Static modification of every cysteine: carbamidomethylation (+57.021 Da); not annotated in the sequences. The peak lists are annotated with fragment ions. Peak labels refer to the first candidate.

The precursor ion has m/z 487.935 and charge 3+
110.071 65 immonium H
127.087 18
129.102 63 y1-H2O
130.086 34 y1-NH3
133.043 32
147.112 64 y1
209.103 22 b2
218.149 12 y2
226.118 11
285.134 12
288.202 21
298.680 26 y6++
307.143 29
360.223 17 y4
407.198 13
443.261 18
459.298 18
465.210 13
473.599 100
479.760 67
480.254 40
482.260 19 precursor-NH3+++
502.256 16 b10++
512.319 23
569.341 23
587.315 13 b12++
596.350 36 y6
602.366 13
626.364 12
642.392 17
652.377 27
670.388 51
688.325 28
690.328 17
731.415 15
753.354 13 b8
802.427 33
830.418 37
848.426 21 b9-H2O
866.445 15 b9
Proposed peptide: HAK[+43.0058]SGGTALHVAAAK, probability 80% / other, probability 20%

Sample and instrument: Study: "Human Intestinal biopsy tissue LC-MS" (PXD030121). Species of origin: Homo sapiens. Recorded for this sample: material: colon biopsy tissue; clinical group: severe ulcerative colitis; treatment: none (no infliximab history). The digestion used trypsin. The peptide ions were fragmented by HCD; the mass spectrometer was Orbitrap Exploris 480.